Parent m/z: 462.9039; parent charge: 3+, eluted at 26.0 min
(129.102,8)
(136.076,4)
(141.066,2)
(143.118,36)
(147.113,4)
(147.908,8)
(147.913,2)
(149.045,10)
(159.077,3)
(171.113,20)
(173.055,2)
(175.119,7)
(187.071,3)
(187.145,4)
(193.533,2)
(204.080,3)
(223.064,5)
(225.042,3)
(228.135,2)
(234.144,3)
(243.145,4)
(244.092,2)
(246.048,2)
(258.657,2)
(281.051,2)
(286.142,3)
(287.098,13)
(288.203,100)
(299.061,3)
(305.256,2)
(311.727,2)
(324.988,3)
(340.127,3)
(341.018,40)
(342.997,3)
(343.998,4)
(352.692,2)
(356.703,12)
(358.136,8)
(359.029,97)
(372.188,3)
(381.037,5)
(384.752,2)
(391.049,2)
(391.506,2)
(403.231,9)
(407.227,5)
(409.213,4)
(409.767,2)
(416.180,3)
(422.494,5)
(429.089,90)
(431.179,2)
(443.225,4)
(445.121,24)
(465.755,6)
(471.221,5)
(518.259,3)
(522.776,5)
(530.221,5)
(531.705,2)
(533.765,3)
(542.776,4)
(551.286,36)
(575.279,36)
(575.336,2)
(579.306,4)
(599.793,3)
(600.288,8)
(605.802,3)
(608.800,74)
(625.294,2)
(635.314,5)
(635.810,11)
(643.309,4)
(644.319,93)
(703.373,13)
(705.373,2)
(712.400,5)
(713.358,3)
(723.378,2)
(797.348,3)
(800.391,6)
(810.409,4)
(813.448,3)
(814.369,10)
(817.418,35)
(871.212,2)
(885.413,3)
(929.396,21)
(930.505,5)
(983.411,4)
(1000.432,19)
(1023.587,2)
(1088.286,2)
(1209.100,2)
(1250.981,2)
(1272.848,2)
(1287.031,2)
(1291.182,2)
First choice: VADGNINKGDDLR, 0.99
Molecular formula: C56H95N19O22
Precursor error: -0.0 ppm
Intensity explained: 52%
Bonds covered: 12 of 12
Measured neutral mass: 1385.690 Da
Order not fixed by the main ion series: none
Identified fragments:
143.118 a(2)
159.077 internal AD-CO
171.113 b(2)
173.055 internal DG
175.119 y(1)
187.071 internal AD
228.135 internal NI
243.145 internal NK
244.092 internal ADG
286.142 b(3)
287.098 internal DGN
288.203 y(2)
358.136 internal ADGN
403.231 y(3)
409.213 y(7)++
416.180 internal KGDD
465.755 y(8)++
518.259 y(4)
522.776 y(9)++
542.776 y(10)-NH3++
551.286 y(10)++
575.279 y(5)
599.793 y(11)-H2O++
600.288 y(11)-NH3++
608.800 y(11)++
635.314 y(12)-H2O++
635.810 y(12)-NH3++
644.319 y(12)++
703.373 y(6)
800.391 y(7)-NH3
817.418 y(7)
930.505 y(8)

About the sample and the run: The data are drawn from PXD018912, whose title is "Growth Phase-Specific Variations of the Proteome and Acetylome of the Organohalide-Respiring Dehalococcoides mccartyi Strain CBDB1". Source organism: Dehalococcoides mccartyi CBDB1. Sample conditions: strain: CBDB1; material: cells; medium: carbonate-buffered synthetic medium with acetate, hydrogen and 1,2,3-trichlorobenzene. Digestion: trypsin.